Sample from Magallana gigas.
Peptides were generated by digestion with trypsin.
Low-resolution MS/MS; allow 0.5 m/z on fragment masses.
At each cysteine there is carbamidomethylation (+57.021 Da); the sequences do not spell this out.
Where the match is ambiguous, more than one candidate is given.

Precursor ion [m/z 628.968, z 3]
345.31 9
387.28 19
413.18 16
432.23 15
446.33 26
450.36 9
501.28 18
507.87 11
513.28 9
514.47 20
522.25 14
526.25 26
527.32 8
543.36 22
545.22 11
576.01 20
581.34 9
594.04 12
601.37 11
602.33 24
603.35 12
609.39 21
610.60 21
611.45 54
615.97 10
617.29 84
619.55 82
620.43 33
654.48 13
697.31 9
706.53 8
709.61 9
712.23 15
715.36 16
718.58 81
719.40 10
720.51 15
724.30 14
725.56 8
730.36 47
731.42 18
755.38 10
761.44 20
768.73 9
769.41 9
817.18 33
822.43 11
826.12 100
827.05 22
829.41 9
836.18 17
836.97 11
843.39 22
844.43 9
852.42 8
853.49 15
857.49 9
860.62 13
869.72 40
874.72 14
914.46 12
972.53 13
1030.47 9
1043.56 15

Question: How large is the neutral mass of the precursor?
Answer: Using (m/z − 1.00728) × 3, the mass is 1883.882 Da.

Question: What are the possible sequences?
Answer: FSGGTPDKLEEDYTVAR
Assignment confidence: 99%

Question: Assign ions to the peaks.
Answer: 345.31 -> y3 | 432.23 -> b5-H2O | 446.33 -> y4 | 581.34 -> b11++ | 609.39 -> y5 | 718.58 -> y12++ | 720.51 -> b13++ | 724.30 -> y6 | 826.12 -> y15++ | 853.49 -> y7 | 869.72 -> y16++

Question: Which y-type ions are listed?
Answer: y3, y4, y5, y6, y7, y12, y15 and y16.

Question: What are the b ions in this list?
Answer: b11 and b13.

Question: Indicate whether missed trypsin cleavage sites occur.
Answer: 1, located after K8.

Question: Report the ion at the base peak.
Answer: The signal at m/z 826.12 is annotated y15++: the last 15 residues (GGTPDKLEEDYTVAR), charge 2+.